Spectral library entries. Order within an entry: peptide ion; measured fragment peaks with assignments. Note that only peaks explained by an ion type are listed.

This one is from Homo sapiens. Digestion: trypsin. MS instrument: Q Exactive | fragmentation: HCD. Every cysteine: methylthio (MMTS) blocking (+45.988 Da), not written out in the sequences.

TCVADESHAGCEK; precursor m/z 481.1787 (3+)
223.0566:100 a2;
129.1021:56 y1-H2O;
102.0553:47 imm(E);
251.0513:45 b2;
110.0716:44 imm(H);
553.2100:40 y5;
147.1127:36 y1;
130.0863:30 y1-NH3;
690.2675:21 y6;
777.3013:18 y7;
546.7092:16 y10^2;
258.1444:15 y2-H2O;
1021.3681:15 y9
Confidence: almost certain

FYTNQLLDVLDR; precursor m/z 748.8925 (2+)
120.0808:100 imm(F);
136.0753:85 imm(Y);
283.1425:67 a2;
175.1191:65 y1;
502.2966:47 y4;
617.3218:18 y5;
311.1379:16 b2;
730.4084:15 y6;
1186.6362:14 y10
Confidence: almost certain

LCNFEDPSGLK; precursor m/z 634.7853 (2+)
501.3026:100 y5;
235.0928:39 a2;
120.0810:19 imm(F);
234.1235:18 internal-NF-CO;
147.1127:17 y1;
129.1023:15 y1-H2O;
263.0877:14 b2;
242.1133:14 internal-PSG;
317.2186:13 y3;
745.3743:13 y7;
616.3303:13 y6;
355.1979:11 internal-PSGL;
404.2502:10 y4;
264.0474:9 internal-CN;
130.0864:8 y1-NH3;
483.2950:7 y5-H2O;
892.4407:7 y8;
185.0922:7 internal-PS;
377.1305:6 b3;
1006.4786:5 y9;
258.1446:5 internal-SGL;
224.1026:5 internal-PSG-H2O;
727.3623:4 y7-H2O;
262.1183:4 internal-NF;
989.4510:4 y9-NH3;
260.1967:4 y2;
392.1471:4 internal-FED
Confidence: almost certain

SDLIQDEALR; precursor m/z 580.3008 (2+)
86.0968:100 imm(L/I);
731.3601:36 y6;
175.1186:25 y1;
203.0660:22 b2;
488.2824:21 y4;
316.1494:21 b3;
844.4528:17 y7;
603.3053:15 y5;
714.3390:13 y6-NH3;
102.0555:8 imm(E);
101.0716:7 imm(Q);
359.2385:7 y3;
84.0444:6 imm(E-H2O);
713.3531:5 y6-H2O;
288.1529:5 a3;
158.0926:5 y1-NH3;
316.1158:4 internal-DEA
Confidence: almost certain